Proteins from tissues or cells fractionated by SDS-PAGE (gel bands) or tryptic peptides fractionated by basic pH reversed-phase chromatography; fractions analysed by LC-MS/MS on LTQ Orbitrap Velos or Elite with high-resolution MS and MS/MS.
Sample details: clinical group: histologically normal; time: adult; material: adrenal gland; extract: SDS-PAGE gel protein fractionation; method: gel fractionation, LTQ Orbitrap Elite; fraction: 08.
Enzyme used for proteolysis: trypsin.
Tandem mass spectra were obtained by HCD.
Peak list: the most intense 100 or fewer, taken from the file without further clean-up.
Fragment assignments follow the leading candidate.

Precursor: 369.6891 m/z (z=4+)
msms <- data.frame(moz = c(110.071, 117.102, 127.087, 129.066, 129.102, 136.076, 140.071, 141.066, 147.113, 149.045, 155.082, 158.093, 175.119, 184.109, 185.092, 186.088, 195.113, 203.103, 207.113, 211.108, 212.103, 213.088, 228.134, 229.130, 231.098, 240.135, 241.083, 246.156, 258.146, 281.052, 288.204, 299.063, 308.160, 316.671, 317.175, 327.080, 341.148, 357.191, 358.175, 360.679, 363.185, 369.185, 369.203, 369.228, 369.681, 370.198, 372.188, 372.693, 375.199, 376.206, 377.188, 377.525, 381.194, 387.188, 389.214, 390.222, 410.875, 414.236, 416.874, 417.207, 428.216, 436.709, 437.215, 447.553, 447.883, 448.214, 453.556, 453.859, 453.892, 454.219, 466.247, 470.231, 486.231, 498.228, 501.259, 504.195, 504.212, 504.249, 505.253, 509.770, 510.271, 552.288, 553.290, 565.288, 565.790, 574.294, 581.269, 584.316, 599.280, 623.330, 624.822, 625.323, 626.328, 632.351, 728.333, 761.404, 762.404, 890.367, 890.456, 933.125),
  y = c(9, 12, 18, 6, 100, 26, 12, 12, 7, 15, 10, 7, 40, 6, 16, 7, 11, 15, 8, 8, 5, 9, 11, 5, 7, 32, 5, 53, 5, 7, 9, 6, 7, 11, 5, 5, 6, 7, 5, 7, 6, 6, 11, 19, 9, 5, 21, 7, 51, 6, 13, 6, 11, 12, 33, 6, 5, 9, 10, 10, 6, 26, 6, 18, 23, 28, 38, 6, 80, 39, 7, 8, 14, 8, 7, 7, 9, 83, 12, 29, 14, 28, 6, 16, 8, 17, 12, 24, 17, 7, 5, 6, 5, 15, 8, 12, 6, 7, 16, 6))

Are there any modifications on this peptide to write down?
No, none.

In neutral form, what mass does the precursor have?
Applying (m/z − 1.00728) × 4 yields 1474.727 Da.

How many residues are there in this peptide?
Length: 12 residues.

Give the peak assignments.
y1: 175.119
y2: 246.156
y3: 375.199
y4: 504.249
y5++: 316.671
y6++: 381.194
y8++: 509.770
y9++: 574.294
y10+++: 416.874
b2: 228.134
b10+++: 410.875
y1-NH3: 158.093
y2-NH3: 229.130
y3-H2O: 357.191
y3-NH3: 358.175
y4-H2O: 486.231
y5-NH3++: 308.160
y6-H2O++: 372.188
y7-H2O++: 436.709
y8-NH3++: 501.259
y9-H2O++: 565.288
b2-NH3: 211.108
int EKE: 387.188
y5++ M+1: 317.175
y6-H2O++ M+1: 372.693
y10+++ M+1: 417.207
y7-H2O++ M+1: 437.215
y4 M+1: 505.253
y8++ M+1: 510.271
y9-H2O++ M+1: 565.790

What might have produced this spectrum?
- VQTEKEEKEEAR | very strong, 99%

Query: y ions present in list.
y1, y2, y3, y4, y5, y6, y8, y9 and y10.